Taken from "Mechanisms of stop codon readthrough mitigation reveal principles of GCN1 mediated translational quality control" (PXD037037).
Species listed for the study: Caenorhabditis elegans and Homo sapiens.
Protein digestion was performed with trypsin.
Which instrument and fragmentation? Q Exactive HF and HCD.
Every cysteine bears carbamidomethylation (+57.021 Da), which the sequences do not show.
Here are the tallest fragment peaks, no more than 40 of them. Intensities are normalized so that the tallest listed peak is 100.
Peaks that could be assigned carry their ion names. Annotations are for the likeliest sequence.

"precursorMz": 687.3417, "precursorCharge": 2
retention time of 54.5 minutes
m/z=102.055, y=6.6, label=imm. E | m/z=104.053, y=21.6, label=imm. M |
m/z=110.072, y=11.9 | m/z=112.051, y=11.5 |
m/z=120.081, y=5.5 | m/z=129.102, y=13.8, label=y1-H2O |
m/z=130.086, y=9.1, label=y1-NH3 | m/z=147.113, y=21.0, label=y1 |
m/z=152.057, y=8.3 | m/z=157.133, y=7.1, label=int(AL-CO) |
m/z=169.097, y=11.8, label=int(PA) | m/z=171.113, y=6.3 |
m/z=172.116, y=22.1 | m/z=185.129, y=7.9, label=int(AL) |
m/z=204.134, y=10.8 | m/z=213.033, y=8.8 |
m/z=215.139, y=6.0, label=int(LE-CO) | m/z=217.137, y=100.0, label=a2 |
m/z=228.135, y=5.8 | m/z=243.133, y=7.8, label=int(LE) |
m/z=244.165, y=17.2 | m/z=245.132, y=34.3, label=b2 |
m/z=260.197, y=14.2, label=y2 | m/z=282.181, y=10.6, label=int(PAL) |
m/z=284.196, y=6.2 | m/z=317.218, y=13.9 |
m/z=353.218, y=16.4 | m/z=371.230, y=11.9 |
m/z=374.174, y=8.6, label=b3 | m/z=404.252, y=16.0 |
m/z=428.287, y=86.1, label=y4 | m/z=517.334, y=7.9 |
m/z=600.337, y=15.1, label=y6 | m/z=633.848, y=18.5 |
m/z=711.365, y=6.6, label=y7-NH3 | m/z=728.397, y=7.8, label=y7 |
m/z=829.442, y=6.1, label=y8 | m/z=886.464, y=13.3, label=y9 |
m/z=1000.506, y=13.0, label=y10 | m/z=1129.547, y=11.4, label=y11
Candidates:
- MLENGTQGDPALK: 99%
Mods: none
Theoretical neutral mass: 1372.6657 Da
Error: +2.3 ppm
Explained intensity: 69%
Cleavages seen: 9 of 12
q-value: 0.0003
Observed mass: 1372.669 Da